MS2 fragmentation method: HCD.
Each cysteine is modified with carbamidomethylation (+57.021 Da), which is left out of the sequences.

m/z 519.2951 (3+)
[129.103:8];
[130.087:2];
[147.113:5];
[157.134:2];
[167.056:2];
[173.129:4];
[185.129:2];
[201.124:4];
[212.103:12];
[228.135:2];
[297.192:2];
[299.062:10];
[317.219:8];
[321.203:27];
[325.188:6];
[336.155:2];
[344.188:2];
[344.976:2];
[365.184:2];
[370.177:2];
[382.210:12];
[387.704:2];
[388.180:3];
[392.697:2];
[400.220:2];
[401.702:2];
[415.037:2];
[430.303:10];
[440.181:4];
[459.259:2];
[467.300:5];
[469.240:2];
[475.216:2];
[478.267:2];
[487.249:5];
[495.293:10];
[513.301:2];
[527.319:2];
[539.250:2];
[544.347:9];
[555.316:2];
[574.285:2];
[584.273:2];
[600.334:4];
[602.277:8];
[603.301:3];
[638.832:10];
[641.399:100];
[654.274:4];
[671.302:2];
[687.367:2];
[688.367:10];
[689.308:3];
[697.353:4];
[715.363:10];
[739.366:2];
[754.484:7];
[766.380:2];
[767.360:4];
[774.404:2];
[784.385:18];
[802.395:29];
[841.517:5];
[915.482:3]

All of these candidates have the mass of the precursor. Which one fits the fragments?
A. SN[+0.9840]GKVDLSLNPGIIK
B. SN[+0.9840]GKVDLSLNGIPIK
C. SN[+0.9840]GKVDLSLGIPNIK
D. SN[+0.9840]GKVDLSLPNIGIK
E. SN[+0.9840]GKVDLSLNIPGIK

Option: D; peptide: SN[+0.9840]GKVDLSLPNIGIK. Match counts for b and y ions: 13 for A, 12 for B, 12 for C, 15 for D and 13 for E.

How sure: 0.99
Assigned peaks: 129.103 -> y1-H2O, 130.087 -> y1-NH3, 147.113 -> y1, 173.129 -> int LS-CO, 201.124 -> int LS, 212.103 -> int PN, 228.135 -> int NI, 317.219 -> y3, 321.203 -> y6^2, 325.188 -> int LPN, 370.177 -> b4-H2O, 382.210 -> int PNIG, 388.180 -> b4, 392.697 -> b8-H2O^2, 400.220 -> int N[+0.9840]GKV, 401.702 -> b8^2, 430.303 -> y4, 459.259 -> a5, 469.240 -> b5-H2O, 487.249 -> b5, 495.293 -> int PNIGI, 527.319 -> y5-NH3, 544.347 -> y5, 574.285 -> a6, 584.273 -> b6-H2O, 602.277 -> b6, 641.399 -> y6, 687.367 -> a7, 697.353 -> b7-H2O, 715.363 -> b7, 754.484 -> y7, 774.404 -> a8, 784.385 -> b8-H2O, 802.395 -> b8, 841.517 -> y8, 915.482 -> b9